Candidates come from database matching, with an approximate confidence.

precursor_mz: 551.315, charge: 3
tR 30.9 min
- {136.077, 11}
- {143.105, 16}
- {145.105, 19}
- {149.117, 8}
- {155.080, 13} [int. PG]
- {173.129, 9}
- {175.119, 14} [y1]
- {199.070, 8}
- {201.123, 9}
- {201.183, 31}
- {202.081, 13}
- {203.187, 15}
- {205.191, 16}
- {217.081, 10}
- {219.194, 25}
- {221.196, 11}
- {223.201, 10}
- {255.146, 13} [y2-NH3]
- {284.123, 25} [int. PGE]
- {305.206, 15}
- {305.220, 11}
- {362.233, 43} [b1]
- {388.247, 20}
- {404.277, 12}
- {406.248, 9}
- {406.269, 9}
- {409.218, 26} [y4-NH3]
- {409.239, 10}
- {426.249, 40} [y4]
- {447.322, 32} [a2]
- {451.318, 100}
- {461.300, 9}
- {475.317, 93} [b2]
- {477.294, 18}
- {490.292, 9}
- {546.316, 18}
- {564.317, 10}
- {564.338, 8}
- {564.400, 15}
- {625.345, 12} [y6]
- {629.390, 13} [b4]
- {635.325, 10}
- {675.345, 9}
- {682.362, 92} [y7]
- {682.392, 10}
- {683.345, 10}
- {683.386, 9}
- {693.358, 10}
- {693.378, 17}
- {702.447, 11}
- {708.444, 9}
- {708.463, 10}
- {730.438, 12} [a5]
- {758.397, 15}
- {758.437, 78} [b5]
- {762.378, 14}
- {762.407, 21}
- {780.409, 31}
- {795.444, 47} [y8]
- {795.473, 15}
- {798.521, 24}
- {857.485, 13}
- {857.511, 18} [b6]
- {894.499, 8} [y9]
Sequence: (+304.21)-GLPGEVLGAQPGPR, near certain
PTMs: an iTRAQ 8-plex tag on the N-terminus; Chemical formula: C66[13C]7H122N21[15N]O21; Theoretical neutral mass: 1650.9360 Da; Bond coverage: 9 of 13; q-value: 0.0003; Protein: Collagen IV NC1 domain-containing protein (COL4A2, A0ABI7WGK8); Location: 771-784; Protein's organism: Felis catus; Residues whose order the peaks leave open: P3-G4, A9-Q10, P11-P13

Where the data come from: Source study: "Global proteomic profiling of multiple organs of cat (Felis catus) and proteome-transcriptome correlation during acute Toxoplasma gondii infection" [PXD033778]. The sample is from Felis catus. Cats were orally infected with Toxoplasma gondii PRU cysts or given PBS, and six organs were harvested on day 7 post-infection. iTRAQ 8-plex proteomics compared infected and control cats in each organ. Conditions of this sample: time: 7 days post-infection. Cleaved with trypsin. Acquired on TripleTOF 5600.